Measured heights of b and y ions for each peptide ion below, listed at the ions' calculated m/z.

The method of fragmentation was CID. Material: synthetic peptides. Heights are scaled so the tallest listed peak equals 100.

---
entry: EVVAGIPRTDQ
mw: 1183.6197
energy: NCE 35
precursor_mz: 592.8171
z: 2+
ms2:
  229.118: 4  # b2
  328.187: 5  # b3
  399.224: 6  # b4
  429.227: 3  # y8++
  456.245: 4  # b5
  478.762: 12  # y9++
  519.252: 5  # y4
  528.296: 3  # y10++
  569.329: 35  # b6
  616.305: 100  # y5
  729.389: 7  # y6
  786.410: 31  # y7
  857.448: 22  # y8
  956.516: 8  # y9
  1038.558: 4  # b10

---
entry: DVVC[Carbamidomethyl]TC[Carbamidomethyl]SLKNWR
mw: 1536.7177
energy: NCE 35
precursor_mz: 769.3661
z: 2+
ms2:
  314.171: 7  # b3
  361.198: 13  # y2
  474.202: 4  # b4
  475.241: 45  # y3
  482.245: 3  # y7++
  532.769: 10  # y8++
  575.249: 4  # b5
  589.271: 2  # b10++
  603.336: 39  # y4
  612.784: 70  # y9++
  662.318: 100  # y10++
  682.310: 3  # b11++
  711.853: 50  # y11++
  716.420: 22  # y5
  735.280: 4  # b6
  803.452: 23  # y6
  822.312: 2  # b7
  935.396: 5  # b8
  963.483: 32  # y7
  1063.491: 2  # b9
  1064.531: 38  # y8
  1177.534: 7  # b10
  1224.561: 35  # y9
  1323.630: 5  # y10
  1363.613: 6  # b11

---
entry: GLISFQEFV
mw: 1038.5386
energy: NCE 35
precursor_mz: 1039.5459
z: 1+
ms2:
  518.297: 3  # b5
  522.256: 9  # y4
  646.356: 11  # b6
  669.324: 7  # y5
  756.356: 10  # y6
  775.398: 47  # b7
  869.440: 10  # y7
  922.467: 100  # b8

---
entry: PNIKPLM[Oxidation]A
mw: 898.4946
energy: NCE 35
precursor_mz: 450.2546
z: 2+
ms2:
  212.103: 44  # b2
  237.090: 19  # y2
  325.187: 27  # b3
  350.174: 3  # y3
  405.731: 100  # b7++
  575.322: 36  # y5
  663.419: 10  # b6
  688.406: 42  # y6
  802.449: 18  # y7
  810.454: 1  # b7

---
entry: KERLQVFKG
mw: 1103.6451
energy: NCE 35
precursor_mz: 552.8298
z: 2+
ms2:
  204.134: 7  # y2
  258.145: 2  # b2
  351.203: 9  # y3
  377.732: 3  # b6++
  414.246: 5  # b3
  424.261: 5  # y7++
  450.271: 7  # y4
  451.266: 28  # b7++
  488.782: 9  # y8++
  515.314: 100  # b8++
  527.330: 8  # b4
  578.330: 1  # y5
  655.389: 14  # b5
  691.414: 6  # y6
  754.457: 47  # b6
  847.515: 7  # y7
  901.525: 69  # b7
  976.557: 3  # y8

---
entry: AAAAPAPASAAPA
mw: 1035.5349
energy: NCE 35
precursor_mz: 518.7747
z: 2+
ms2:
  187.108: 3  # y2
  214.119: 10  # b3
  258.145: 60  # y3
  285.156: 30  # b4
  329.182: 39  # y4
  382.208: 6  # b5
  453.246: 5  # b6
  487.251: 36  # y6
  550.298: 43  # b7
  621.336: 1  # b8
  655.341: 9  # y8
  708.367: 42  # b9
  752.394: 81  # y9
  779.405: 100  # b10
  823.431: 4  # y10
  947.495: 2  # b12

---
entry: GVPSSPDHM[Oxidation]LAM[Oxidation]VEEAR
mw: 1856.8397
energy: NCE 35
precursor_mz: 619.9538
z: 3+
ms2:
  715.824: 7  # y12++
  851.382: 100  # y15++

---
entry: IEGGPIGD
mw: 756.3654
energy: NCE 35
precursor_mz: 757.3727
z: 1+
ms2:
  357.177: 3  # b4
  401.203: 70  # y4
  454.230: 22  # b5
  458.225: 20  # y5
  515.246: 84  # y6
  567.314: 100  # b6
  624.335: 55  # b7
  644.289: 12  # y7

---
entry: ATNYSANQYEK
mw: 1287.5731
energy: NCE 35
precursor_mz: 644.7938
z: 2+
ms2:
  276.155: 6  # y2
  287.135: 10  # b3
  439.219: 15  # y3
  450.198: 25  # b4
  501.730: 3  # y8++
  537.230: 11  # b5
  558.751: 39  # y9++
  567.277: 6  # y4
  608.267: 10  # b6
  609.275: 9  # y10++
  681.320: 31  # y5
  722.310: 2  # b7
  752.357: 35  # y6
  839.389: 100  # y7
  850.369: 7  # b8
  1002.453: 26  # y8
  1013.432: 5  # b9
  1116.496: 17  # y9
  1142.475: 15  # b10

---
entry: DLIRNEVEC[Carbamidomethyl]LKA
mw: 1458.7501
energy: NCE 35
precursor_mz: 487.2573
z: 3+
ms2:
  218.150: 5  # y2
  229.118: 25  # b2
  246.136: 5  # y4++
  249.655: 1  # b4++
  310.657: 3  # y5++
  331.234: 5  # y3
  342.202: 7  # b3
  360.191: 5  # y6++
  371.198: 19  # b6++
  420.732: 35  # b7++
  424.713: 1  # y7++
  491.265: 1  # y4
  498.303: 2  # b4
  559.785: 24  # y9++
  565.269: 4  # b9++
  612.346: 4  # b5
  616.327: 100  # y10++
  620.307: 62  # y5
  621.811: 21  # b10++
  672.869: 5  # y11++
  685.858: 18  # b11++
  719.376: 10  # y6
  741.389: 17  # b6
  840.457: 5  # b7
  969.500: 1  # b8
  1242.615: 2  # b10

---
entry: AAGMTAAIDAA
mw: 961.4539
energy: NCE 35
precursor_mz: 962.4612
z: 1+
ms2:
  432.191: 2  # b5
  503.228: 8  # b6
  531.277: 3  # y6
  574.265: 22  # b7
  632.325: 3  # y7
  687.349: 58  # b8
  802.376: 54  # b9
  820.387: 4  # y9
  873.413: 100  # b10

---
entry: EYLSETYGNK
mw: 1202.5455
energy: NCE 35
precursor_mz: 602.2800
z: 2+
ms2:
  261.156: 5  # y2
  293.113: 11  # b2
  318.177: 28  # y3
  399.685: 3  # y7++
  406.197: 10  # b3
  456.227: 24  # y8++
  481.241: 32  # y4
  493.229: 4  # b4
  537.759: 2  # y9++
  582.288: 54  # y5
  622.272: 2  # b5
  711.331: 38  # y6
  723.320: 2  # b6
  798.363: 100  # y7
  886.383: 2  # b7
  911.447: 28  # y8
  943.404: 2  # b8
  1057.447: 4  # b9

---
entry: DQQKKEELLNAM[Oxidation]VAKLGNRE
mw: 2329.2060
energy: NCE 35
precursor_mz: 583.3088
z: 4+
ms2:
  239.473: 2  # y6+++
  244.093: 12  # b2
  294.659: 5  # y5++
  304.162: 2  # y2
  358.706: 5  # y6++
  368.866: 5  # y10+++
  371.536: 5  # b9+++
  372.151: 7  # b3
  379.196: 7  # b6++
  394.225: 5  # y7++
  406.880: 2  # y11+++
  409.551: 5  # b10+++
  418.204: 10  # y3
  433.230: 7  # b11+++
  443.717: 20  # b7++
  444.575: 7  # y12+++
  475.226: 56  # y4
  482.242: 15  # b12+++
  500.246: 22  # b4
  517.277: 27  # y9++
  525.284: 20  # y14+++
  538.943: 29  # b14+++
  552.795: 22  # y10++
  556.801: 17  # b9++
  588.310: 39  # y5
  609.817: 61  # y11++
  610.996: 80  # y16+++
  613.822: 17  # b10++
  619.336: 12  # b16+++
  628.341: 17  # b5
  638.344: 12  # b17+++
  649.341: 22  # b11++
  653.695: 24  # y17+++
  666.359: 100  # y12++
  676.358: 12  # b18+++
  696.381: 59  # y18+++
  716.405: 41  # y6
  722.859: 41  # b12++
  728.392: 51  # b19+++
  739.067: 15  # y19+++
  757.384: 15  # b6
  772.393: 17  # b13++
  787.442: 37  # y7
  807.911: 10  # b14++
  851.943: 10  # y15++
  871.959: 7  # b15++
  886.510: 10  # y8
  915.991: 2  # y16++
  999.511: 2  # b8